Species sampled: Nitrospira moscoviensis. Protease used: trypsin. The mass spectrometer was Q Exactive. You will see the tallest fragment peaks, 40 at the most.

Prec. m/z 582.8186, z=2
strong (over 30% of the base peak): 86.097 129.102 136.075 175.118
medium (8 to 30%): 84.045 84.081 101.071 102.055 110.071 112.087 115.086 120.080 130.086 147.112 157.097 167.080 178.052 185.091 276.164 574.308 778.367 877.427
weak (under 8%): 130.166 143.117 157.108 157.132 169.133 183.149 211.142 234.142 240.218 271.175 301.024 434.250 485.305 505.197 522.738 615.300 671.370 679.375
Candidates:
* RSLEEYVLR: 99%
Chemical formula: C51H85N15O16; Theoretical neutral mass: 1163.6299 Da; Mass error: -6.2 ppm; Cleavages seen: 5 of 8; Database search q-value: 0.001; Protein: Pyruvate carboxylase, subunit A (pycA, A0A0K2GAB2); Taxon: Nitrospira moscoviensis; Measured neutral mass: 1163.623 Da
Assignments: 84.05 = imm(E-H2O), 86.10 = imm(L/I), 102.06 = imm(E), 112.09 = imm(R-NH3), 136.08 = imm(Y), 157.11 = y1-H2O, 175.12 = y1, 271.18 = y2-NH3, 574.31 = precursor-NH3²⁺, 615.30 = b5, 679.38 = y5, 778.37 = b6, 877.43 = b7